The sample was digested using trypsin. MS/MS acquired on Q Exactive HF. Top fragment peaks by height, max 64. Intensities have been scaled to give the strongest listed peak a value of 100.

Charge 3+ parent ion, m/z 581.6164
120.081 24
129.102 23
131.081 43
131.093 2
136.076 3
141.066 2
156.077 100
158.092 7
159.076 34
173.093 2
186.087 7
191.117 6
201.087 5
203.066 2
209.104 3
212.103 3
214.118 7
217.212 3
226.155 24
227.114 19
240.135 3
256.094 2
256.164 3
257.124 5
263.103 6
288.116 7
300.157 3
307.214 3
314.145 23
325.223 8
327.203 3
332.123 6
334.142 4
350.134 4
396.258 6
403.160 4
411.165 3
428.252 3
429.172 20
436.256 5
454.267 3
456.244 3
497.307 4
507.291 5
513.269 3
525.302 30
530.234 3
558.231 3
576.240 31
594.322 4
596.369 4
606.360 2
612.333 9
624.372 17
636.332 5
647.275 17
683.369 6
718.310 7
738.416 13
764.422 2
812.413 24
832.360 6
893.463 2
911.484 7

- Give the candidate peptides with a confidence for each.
  SAEPKVAEVNAAFDSAH
Reliability: confident
Next best: none

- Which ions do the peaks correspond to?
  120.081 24 F immonium
129.102 23 ?
131.081 43 a2
131.093 2 ?
136.076 3 ?
141.066 2 b2-H2O
156.077 100 y1
158.092 7 internal NA-CO
159.076 34 b2
173.093 2 internal AE-CO
186.087 7 internal NA
191.117 6 ?
201.087 5 internal AE
203.066 2 internal DS
209.104 3 y2-H2O
212.103 3 ?
214.118 7 internal VN
217.212 3 ?
226.155 24 internal PK
227.114 19 y2
240.135 3 ?
256.094 2 ?
256.164 3 ?
257.124 5 internal NAA
263.103 6 internal FD
288.116 7 b3
300.157 3 internal VAE
307.214 3 ?
314.145 23 y3
325.223 8 internal PKV
327.203 3 ?
332.123 6 internal FDS-H2O
334.142 4 internal AFD
350.134 4 internal FDS
396.258 6 internal PKVA
403.160 4 ?
411.165 3 y4-H2O
428.252 3 internal KVAE
429.172 20 y4
436.256 5 ?
454.267 3 internal EPKV
456.244 3 b9 2+
497.307 4 ?
507.291 5 ?
513.269 3 b5
525.302 30 internal PKVAE
530.234 3 ?
558.231 3 y5-H2O
576.240 31 y5
594.322 4 b6-H2O
596.369 4 ?
606.360 2 ?
612.333 9 b6
624.372 17 internal PKVAEV
636.332 5 ?
647.275 17 y6
683.369 6 b7
718.310 7 y7
738.416 13 ?
764.422 2 ?
812.413 24 b8
832.360 6 y8
893.463 2 b9-H2O
911.484 7 b9

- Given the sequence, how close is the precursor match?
  Calc. m/z 581.6163, error +0.1 ppm.

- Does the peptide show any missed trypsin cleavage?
  1 altogether: after K5.

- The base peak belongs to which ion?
  The ion y1 accounts for m/z 156.077: the last residue (H), charge 1+.

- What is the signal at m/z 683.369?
  The peak at m/z 683.369 belongs to b7, i.e. the first 7 residues (SAEPKVA), charge 1+.